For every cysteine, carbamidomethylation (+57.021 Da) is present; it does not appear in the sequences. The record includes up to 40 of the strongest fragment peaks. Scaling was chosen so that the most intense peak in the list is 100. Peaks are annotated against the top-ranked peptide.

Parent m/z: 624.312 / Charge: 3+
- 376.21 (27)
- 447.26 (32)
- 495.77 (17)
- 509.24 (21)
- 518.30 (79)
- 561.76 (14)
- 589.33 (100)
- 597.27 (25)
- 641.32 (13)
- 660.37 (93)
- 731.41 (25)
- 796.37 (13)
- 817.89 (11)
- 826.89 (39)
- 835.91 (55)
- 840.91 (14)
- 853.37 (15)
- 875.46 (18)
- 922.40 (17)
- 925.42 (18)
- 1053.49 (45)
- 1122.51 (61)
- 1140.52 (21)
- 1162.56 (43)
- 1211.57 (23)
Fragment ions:
m/z 447.26: y4
m/z 518.30: y5 +A
m/z 589.33: y6 +A
m/z 660.37: y7 +A
m/z 731.41: y8 +A
m/z 875.46: y10 +GS
m/z 1162.56: y13 +SEA
m/z 835.91: y17²⁺
m/z 925.42: b8
m/z 1053.49: b10 +AG
m/z 1140.52: b11 +S
m/z 1211.57: b12 +A
m/z 641.32: y14-H2O²⁺
m/z 826.89: y17-H2O²⁺
m/z 1122.51: b11-H2O
m/z 561.76: b11-H2O²⁺
m/z 597.27: b12-H2O²⁺
Peptide: SLEELHSEAGSAAAAATQK (near certain)
Modified residues: none | Chemical formula: C77H127N23O31 | Monoisotopic mass: 1869.9068 Da | Cleavages seen: 10 of 18 | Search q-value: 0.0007

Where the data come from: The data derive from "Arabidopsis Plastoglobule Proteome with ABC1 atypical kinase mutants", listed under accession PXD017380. Species: Arabidopsis thaliana. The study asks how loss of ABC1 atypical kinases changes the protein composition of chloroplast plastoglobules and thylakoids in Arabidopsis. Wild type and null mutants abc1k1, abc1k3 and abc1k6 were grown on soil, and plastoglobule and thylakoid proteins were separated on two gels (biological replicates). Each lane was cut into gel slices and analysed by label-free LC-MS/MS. The sample was digested using trypsin. Spectrometer: Q Exactive.